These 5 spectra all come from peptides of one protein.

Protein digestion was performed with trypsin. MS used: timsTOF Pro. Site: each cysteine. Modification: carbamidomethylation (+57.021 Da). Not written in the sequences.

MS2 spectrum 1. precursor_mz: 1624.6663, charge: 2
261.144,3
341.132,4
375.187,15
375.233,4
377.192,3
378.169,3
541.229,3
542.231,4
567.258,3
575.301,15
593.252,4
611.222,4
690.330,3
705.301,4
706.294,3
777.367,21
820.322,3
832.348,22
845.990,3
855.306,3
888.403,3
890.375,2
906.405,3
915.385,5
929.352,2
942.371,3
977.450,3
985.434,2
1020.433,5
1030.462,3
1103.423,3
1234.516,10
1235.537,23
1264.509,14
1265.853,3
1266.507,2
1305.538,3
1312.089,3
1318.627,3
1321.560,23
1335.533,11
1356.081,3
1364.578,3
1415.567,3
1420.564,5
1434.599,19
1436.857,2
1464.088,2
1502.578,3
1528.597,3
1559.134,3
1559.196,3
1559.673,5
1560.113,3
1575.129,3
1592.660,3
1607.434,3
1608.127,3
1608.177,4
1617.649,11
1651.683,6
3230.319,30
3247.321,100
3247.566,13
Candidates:
  VYDYYQTSDEAVTDYNSPCAESDSINEL (0.99)
Ions assigned:
| m/z | ion |
|---|---|
| 1321.560 | y12 |
| 832.348 | b6 |
| 777.367 | y7 |
| 1434.599 | b12 |
| 375.187 | y3 |
| 575.301 | y5 |
| 1264.509 | b10 |
| 1335.533 | b11 |
| 1234.516 | y11 |
| 915.385 | b7-H2O |
| 1020.433 | b8 |
| 261.144 | y2 |
| 378.169 | b3 |
| 977.450 | y9 |
| 906.405 | y8 |
| 541.229 | b4 |
| 888.403 | y8-H2O |
| 690.330 | y6 |

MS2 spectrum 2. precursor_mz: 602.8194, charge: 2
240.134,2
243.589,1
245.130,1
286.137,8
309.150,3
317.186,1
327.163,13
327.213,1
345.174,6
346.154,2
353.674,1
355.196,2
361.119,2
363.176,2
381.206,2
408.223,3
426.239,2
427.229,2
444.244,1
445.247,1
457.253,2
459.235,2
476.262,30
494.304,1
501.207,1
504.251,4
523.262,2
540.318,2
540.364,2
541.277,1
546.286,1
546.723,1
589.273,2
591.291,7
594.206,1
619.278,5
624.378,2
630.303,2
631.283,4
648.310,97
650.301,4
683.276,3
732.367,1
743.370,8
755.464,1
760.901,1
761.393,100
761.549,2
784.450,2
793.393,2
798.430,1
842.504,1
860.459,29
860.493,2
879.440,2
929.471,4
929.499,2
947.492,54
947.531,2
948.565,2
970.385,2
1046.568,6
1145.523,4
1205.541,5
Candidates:
  ASVSVLGDLMGR (0.99)
Ions assigned:
| m/z | ion |
|---|---|
| 761.393 | y7 |
| 648.310 | y6 |
| 947.492 | y9 |
| 476.262 | y4 |
| 860.459 | y8 |
| 327.163 | b4-H2O |
| 743.370 | y7-H2O |
| 286.137 | int LGD |
| 591.291 | y5 |
| 1046.568 | y10 |
| 345.174 | b4 |
| 929.471 | y9-H2O |
| 631.283 | y6-NH3 |
| 346.154 | y3-NH3 |
| 381.206 | y7++ |
| 630.303 | y6-H2O |
| 240.134 | b3-H2O |
| 426.239 | b5-H2O |
| 363.176 | y3 |
| 459.235 | y4-NH3 |
| 245.130 | int LM |
| 444.244 | b5 |

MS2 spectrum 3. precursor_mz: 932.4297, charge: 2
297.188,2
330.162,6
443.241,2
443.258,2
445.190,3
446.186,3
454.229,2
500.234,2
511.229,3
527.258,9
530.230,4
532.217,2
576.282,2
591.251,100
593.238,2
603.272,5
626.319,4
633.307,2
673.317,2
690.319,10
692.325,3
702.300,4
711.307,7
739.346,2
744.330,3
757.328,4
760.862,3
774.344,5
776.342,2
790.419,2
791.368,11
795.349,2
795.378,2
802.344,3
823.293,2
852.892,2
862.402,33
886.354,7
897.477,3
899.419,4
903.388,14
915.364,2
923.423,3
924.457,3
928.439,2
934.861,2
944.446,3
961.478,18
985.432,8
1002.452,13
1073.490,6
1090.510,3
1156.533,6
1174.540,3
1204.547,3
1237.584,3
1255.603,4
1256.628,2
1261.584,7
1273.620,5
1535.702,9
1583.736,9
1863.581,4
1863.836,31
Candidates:
  TDILCGNEVATVPDM(ox)GR (0.99)
Ions assigned:
| m/z | ion |
|---|---|
| 591.251 | y5 |
| 862.402 | y8 |
| 961.478 | y9 |
| 903.388 | b8 |
| 1002.452 | b9 |
| 791.368 | y7 |
| 690.319 | y6 |
| 527.258 | y5-CH4SO |
| 985.432 | b9-NH3 |
| 1261.584 | y12 |
| 886.354 | b8-NH3 |
| 711.307 | y13++ |
| 1073.490 | b10 |
| 330.162 | b3 |
| 1156.533 | b11-H2O |
| 1273.620 | b12 |
| 774.344 | b7 |
| 603.272 | b5 |
| 757.328 | b7-NH3 |
| 1255.603 | b12-H2O |
| 626.319 | y6-CH4SO |
| 702.300 | y13-H2O++ |
| 944.446 | y9-NH3 |
| 1090.510 | y10 |
| 1174.540 | b11 |
| 923.423 | parent-H2O++ |
| 897.477 | y9-CH4SO |
| 1204.547 | y11 |
| 443.258 | b4 |

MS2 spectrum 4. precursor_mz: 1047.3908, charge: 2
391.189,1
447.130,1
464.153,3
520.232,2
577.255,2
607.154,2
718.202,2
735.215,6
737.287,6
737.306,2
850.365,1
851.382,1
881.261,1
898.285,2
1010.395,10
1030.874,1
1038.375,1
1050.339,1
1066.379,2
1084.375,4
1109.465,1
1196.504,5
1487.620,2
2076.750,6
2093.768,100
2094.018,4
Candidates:
  NCDGCQYSVCLCGEESR (0.99)
Ions assigned:
| m/z | ion |
|---|---|
| 2093.768 | parent |
| 1010.395 | y8 |
| 737.287 | y6 |
| 735.215 | b6 |
| 1196.504 | y10 |
| 1084.375 | b9 |
| 898.285 | b7 |
| 577.255 | y5 |
| 520.232 | y4 |
| 1487.620 | y12 |
| 607.154 | b5 |
| 718.202 | b6-NH3 |
| 1066.379 | b9-H2O |
| 1038.375 | parent-H2O++ |
| 881.261 | b7-NH3 |
| 391.189 | y3 |
| 1109.465 | y9 |
| 850.365 | y7 |
| 447.130 | b4 |

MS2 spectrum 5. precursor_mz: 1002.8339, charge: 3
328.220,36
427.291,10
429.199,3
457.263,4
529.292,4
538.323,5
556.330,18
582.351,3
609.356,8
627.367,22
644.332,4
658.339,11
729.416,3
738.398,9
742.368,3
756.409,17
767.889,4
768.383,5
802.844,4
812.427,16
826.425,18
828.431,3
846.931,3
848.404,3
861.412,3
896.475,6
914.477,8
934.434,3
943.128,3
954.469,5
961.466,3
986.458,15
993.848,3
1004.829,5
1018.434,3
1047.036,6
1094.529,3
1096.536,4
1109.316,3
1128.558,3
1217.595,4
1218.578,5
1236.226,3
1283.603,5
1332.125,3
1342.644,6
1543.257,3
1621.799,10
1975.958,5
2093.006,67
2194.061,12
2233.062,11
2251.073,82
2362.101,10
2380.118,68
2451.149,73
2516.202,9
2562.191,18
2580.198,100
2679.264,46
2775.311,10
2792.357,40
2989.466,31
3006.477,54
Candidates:
  TLLVEAEGTPQM(ox)VSHNALLCPAEGPVEK (0.99)
Ions assigned:
| m/z | ion |
|---|---|
| 2580.198 | y24 |
| 2251.073 | y21 |
| 2451.149 | y23 |
| 2380.118 | y22 |
| 2093.006 | y19 |
| 3006.477 | parent |
| 2679.264 | y25 |
| 2792.357 | y26 |
| 328.220 | b3 |
| 627.367 | b6 |
| 2562.191 | y24-H2O |
| 556.330 | b5 |
| 826.425 | y8 |
| 756.409 | b7 |
| 986.458 | y9 |
| 2194.061 | y20 |
| 2233.062 | y21-H2O |
| 658.339 | y6 |
| 2362.101 | y22-H2O |
| 427.291 | b4 |
| 2775.311 | y26-NH3 |
| 1621.799 | y15 |
| 738.398 | b7-H2O |
| 2516.202 | y24-CH4SO |
| 609.356 | b6-H2O |
| 914.477 | b9 |
| 896.475 | b9-H2O |
| 538.323 | b5-H2O |
| 954.469 | b18++ |
| 529.292 | y5 |
| 767.889 | y14++ |
| 429.199 | int VEAE |

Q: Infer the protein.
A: Alpha-2-macroglobulin-like (LOC116038854, A0A8C9Y2E2, Sander lucioperca).

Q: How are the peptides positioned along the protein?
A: NCDGCQYSVCLCGEESR (869-885), TDILCGNEVATVPDMGR (910-926), TLLVEAEGTPQMVSHNALLCPAEGPVEK (933-960), ASVSVLGDLMGR (977-988), VYDYYQTSDEAVTDYNSPCAESDSINEL (1461-1488).

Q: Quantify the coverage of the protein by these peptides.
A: Sequence coverage: 102/1488 residues, 7%.